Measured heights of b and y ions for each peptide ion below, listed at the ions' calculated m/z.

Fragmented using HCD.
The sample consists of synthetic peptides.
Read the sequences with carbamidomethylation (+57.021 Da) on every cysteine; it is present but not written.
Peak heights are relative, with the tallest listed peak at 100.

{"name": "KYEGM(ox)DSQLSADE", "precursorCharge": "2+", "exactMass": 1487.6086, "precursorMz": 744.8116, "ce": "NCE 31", "x": [263.0874, 955.3826, 148.0604, 1068.4667, 421.1565, 334.1245, 1155.4987, 740.2920, 1226.5358, 421.2082, 827.3240, 534.2406, 534.7369, 578.2530, 478.1949, 625.2650, 662.2991, 292.1656, 414.1656], "height": [100, 47, 38, 35, 16, 14, 14, 12, 12, 10, 10, 9, 8, 8, 7, 5, 5, 4, 3], "ion": ["y2", "b8", "y1", "b9", "y4", "y3", "b10", "b6", "b11", "b3", "b7", "y5", "b9++", "b10++", "b8++", "b5", "y6", "b2", "b7++"]}

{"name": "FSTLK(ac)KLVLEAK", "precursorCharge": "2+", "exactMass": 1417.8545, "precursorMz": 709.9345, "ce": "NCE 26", "x": [592.8843, 218.1499, 1201.7191, 800.5240, 970.6295, 636.4003, 147.1128, 959.5924, 672.4291, 460.2766, 1072.6765, 1272.7562, 542.3604, 559.3450, 860.5240, 347.1925, 485.8184, 1083.7136, 619.3450, 1184.7612, 636.8817, 336.1554, 449.2395, 747.4399, 235.1077], "height": [100, 87, 70, 59, 56, 52, 38, 37, 35, 31, 28, 28, 25, 24, 24, 20, 18, 18, 17, 17, 16, 14, 13, 9, 6], "ion": ["y10++", "y2", "b10", "y7", "y8", "y11++", "y1", "b8", "y6", "y4", "b9", "b11", "y9++", "y5", "b7", "y3", "y8++", "y9", "b5", "y10", "b11++", "b3", "b4", "b6", "b2"]}

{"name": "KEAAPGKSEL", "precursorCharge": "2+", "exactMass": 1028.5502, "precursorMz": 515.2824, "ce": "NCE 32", "x": [630.3457, 400.2191, 772.4199, 901.4625, 701.3828, 258.1448, 449.7351, 682.3882, 329.1819, 476.2715, 533.2930, 554.2933, 132.1019, 385.2138, 769.4203, 348.1765, 497.2718, 898.4629, 315.6765], "height": [100, 26, 23, 19, 17, 11, 11, 11, 9, 8, 7, 6, 4, 4, 4, 3, 3, 3, 2], "ion": ["y6", "b4", "y8", "y9", "y7", "b2", "b9++", "b7", "b3", "y4", "y5", "b6", "y1", "b8++", "b8", "y3", "b5", "b9", "y6++"]}

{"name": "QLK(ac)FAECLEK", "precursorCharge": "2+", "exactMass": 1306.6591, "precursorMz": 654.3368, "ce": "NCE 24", "x": [896.4182, 749.3498, 1066.5238, 533.7655, 678.3127, 549.2701, 242.1499, 412.2554, 147.1128, 276.1554, 590.3076, 389.2395, 448.7128, 1179.6078], "height": [100, 56, 39, 28, 28, 15, 14, 14, 10, 8, 5, 2, 2, 2], "ion": ["y7", "y6", "y8", "y8++", "y5", "y4", "b2", "b3", "y1", "y2", "y9++", "y3", "y7++", "y9"]}

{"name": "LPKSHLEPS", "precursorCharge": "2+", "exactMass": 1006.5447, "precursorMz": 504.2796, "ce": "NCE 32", "x": [203.1026, 805.4567, 447.7376, 563.3300, 894.4680, 797.4152, 676.4141, 106.0499, 403.2320, 211.1441, 282.1686, 399.2112, 451.7584, 582.2882, 669.3203], "height": [100, 27, 14, 10, 10, 7, 5, 4, 4, 2, 2, 2, 2, 2, 1], "ion": ["y2", "b7", "y8++", "b5", "y8", "y7", "b6", "y1", "b7++", "b2", "b5++", "y7++", "b8++", "y5", "y6"]}

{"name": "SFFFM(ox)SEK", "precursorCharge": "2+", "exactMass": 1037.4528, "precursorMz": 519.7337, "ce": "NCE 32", "x": [804.3597, 657.2913, 235.1077, 510.2228, 363.1874, 147.1128, 402.6835, 276.1554, 382.1761, 476.2177], "height": [100, 52, 38, 22, 18, 8, 8, 3, 3, 1], "ion": ["y6", "y5", "b2", "y4", "y3", "y1", "y6++", "y2", "b3", "y7++"]}

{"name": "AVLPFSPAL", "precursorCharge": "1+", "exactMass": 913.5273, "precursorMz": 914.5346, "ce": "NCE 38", "x": [300.1918, 387.2238, 171.1128, 203.1390, 284.1969, 631.3450, 381.2496, 132.1019, 744.4291], "height": [100, 37, 32, 18, 8, 7, 5, 3, 2], "ion": ["y3", "y4", "b2", "y2", "b3", "y6", "b4", "y1", "y7"]}

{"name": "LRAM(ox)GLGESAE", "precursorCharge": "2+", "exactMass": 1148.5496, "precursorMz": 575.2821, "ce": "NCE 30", "x": [148.0604, 844.4346, 658.3705, 219.0975, 931.4666, 1002.5037, 488.2650, 306.1296, 715.3920, 466.2369, 422.7209, 270.1924], "height": [100, 72, 63, 56, 53, 33, 28, 25, 23, 17, 16, 12], "ion": ["y1", "b8", "b6", "y2", "b9", "b10", "b4", "y3", "b7", "b9++", "b8++", "b2"]}

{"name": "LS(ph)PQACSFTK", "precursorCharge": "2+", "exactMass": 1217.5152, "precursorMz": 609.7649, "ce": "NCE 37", "x": [713.3287, 841.3873, 642.2916, 248.1605, 482.2609, 147.1128, 938.4400, 395.2289, 469.7237, 281.0897], "height": [100, 54, 39, 32, 28, 24, 19, 18, 15, 10], "ion": ["y6", "y7", "y5", "y2", "y4", "y1", "y8", "y3", "y8++", "b2"]}

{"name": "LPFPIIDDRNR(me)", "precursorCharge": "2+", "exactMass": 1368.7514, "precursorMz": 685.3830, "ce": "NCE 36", "x": [506.7803, 628.8409, 189.1346, 211.1441, 580.3146, 459.2786, 358.2125, 574.3056, 1181.6313, 1012.5534, 455.2653, 796.4603, 303.1775, 911.4873], "height": [100, 65, 60, 60, 35, 18, 13, 13, 13, 10, 6, 5, 4, 4], "ion": ["y8++", "y10++", "y1", "b2", "y9++", "y3", "b3", "y4", "b10", "y8", "b4", "b7", "y2", "b8"]}

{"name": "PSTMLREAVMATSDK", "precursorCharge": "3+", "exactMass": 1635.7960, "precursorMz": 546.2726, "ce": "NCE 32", "x": [770.3789, 726.8629, 147.1128, 676.3391, 185.0921, 652.2971, 262.1397, 349.1718, 450.2195, 521.2566, 443.7262, 610.8188, 985.5135, 493.2604, 751.3655, 886.4451, 286.1397, 554.2768, 558.7806, 688.3391, 815.4080, 951.4452, 1116.5540], "height": [100, 45, 18, 13, 12, 12, 11, 11, 10, 10, 6, 5, 5, 4, 4, 4, 3, 3, 2, 1, 1, 1, 1], "ion": ["y14++", "y13++", "y1", "y12++", "b2", "y6", "y2", "y3", "y4", "y5", "b8++", "y11++", "b9", "b9++", "y7", "b8", "b3", "y10++", "b10++", "b13++", "b7", "y9", "b10"]}

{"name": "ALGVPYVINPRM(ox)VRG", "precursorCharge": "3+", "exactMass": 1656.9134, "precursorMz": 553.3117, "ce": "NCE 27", "x": [659.3585, 737.4034, 242.1499, 185.1284, 341.2183, 529.3004, 610.8320, 708.8926], "height": [100, 25, 17, 9, 6, 2, 2, 2], "ion": ["y11++", "y13++", "b3", "b2", "b4", "y9++", "y10++", "y12++"]}